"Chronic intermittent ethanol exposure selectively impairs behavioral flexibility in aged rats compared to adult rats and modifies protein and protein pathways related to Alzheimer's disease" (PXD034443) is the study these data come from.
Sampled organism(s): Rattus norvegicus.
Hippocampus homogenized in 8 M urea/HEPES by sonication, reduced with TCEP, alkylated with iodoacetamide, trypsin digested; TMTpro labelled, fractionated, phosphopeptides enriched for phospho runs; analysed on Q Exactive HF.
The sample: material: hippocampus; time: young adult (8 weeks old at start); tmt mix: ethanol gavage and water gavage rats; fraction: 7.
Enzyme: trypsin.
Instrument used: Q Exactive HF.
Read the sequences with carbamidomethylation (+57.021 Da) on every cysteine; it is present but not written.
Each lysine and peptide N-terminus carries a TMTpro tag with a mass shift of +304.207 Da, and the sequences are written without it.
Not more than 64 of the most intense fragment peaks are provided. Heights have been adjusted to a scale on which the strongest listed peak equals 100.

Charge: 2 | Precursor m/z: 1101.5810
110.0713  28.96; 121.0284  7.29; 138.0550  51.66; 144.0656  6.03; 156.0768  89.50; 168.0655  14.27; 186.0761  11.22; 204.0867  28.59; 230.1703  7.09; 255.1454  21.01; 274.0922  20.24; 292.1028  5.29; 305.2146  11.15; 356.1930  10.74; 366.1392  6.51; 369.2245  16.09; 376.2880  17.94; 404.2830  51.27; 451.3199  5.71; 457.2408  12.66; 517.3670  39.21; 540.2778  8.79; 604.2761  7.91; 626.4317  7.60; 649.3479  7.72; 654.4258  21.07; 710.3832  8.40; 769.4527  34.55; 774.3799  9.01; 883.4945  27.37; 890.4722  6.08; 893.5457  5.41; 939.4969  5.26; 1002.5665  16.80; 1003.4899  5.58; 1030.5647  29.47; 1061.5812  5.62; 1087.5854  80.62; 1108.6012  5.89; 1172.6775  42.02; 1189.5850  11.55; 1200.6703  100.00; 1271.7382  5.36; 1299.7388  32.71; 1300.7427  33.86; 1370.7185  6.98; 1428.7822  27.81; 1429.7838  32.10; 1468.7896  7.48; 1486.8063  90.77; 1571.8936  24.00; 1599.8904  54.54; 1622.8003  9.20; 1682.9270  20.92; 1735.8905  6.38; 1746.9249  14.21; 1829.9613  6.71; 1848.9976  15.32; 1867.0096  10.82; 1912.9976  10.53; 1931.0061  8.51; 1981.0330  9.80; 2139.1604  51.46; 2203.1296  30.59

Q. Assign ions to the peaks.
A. 156.0768 y1 +H, 255.1454 y2 +V, 356.1930 y3 +T, 457.2408 y4 +T, 604.2761 y5 +M(+15.99), 774.3799 y7 +GL, 404.2830 b1 +V, 517.3670 b2 +I, 654.4258 b3 +H, 769.4527 b4 +D, 883.4945 b5 +N, 1030.5647 b6 +F, 1087.5854 b7 +G, 1200.6703 b8 +I, 1299.7388 b9 +V, 1428.7822 b10 +E, 540.2778 y5-CH4SO, 710.3832 y7-CH4SO, 1108.6012 y11-CH4SO, 1931.0061 b15-NH3, 376.2880 a1, 626.4317 a3, 1002.5665 a6, 1172.6775 a8, 1271.7382 a9, 110.0713 immonium H, 305.2146 whole tag, 1300.7427 b9 isotope, 1429.7838 b10 isotope

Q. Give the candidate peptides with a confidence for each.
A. VIHDNFGIVEGLM(+15.99)TTVH, 99%

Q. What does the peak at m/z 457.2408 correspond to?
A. m/z 457.2408, ion y4, the last 4 residues (TTVH), charge 1+.

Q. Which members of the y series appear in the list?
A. y1, y2, y3, y4, y5 and y7.

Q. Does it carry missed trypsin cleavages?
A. It has none.

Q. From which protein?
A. Glyceraldehyde-3-phosphate dehydrogenase (Gapdh, P04797), residues 161 to 177 (shared; other genes: 7).